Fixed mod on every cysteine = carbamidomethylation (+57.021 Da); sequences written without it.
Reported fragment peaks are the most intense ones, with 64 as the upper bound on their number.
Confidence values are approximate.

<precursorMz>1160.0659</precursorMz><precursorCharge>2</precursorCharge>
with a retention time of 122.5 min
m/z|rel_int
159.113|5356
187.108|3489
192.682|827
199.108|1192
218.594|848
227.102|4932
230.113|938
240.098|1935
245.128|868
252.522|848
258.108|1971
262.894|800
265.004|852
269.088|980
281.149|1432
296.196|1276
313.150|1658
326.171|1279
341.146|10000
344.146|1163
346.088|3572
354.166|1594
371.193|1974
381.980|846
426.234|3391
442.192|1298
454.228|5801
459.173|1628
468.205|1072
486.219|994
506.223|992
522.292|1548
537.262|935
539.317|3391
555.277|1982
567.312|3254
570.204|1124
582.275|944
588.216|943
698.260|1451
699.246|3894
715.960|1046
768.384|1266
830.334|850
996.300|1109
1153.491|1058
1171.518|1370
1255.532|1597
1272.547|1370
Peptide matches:
* QEIDDDLEGGVTPENLLISVY 0.90
Mods: none; Elemental formula: C101H159N23O39; Precursor error: +0.3 ppm; Source protein: Eukaryotic translation initiation factor 3 subunit A (RPG1, P38249); Taxon: Saccharomyces cerevisiae; Observed mass: 2318.117 Da; Peptide ends: one end was not made by the enzyme; Order not shown by the fragments: Q1-E2, D5-V11, P13-S19, V20-Y21
Identified fragments: 281.149 = y2, 258.108 = b2, 371.193 = b3, 486.219 = b4, 1171.518 = b11, 1272.547 = b12, 240.098 = b2-18, 354.166 = b3-17, 468.205 = b4-18, 698.260 = b6-18, 699.246 = b6-17, 1153.491 = b11-18, 1255.532 = b12-17, 230.113 = a2, 341.146 = PEN internal, 344.146 = IDD internal, 346.088 = DDD internal, 442.192 = TPEN internal, 454.228 = PENL internal, 459.173 = IDDD internal, 567.312 = PENLL internal

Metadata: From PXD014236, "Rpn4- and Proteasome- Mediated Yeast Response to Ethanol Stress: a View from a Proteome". The sample was sourced from Saccharomyces cerevisiae. The sample: medium: YPD. Peptides were produced with trypsin as the protease. What were the spectra measured on? Q Exactive HF.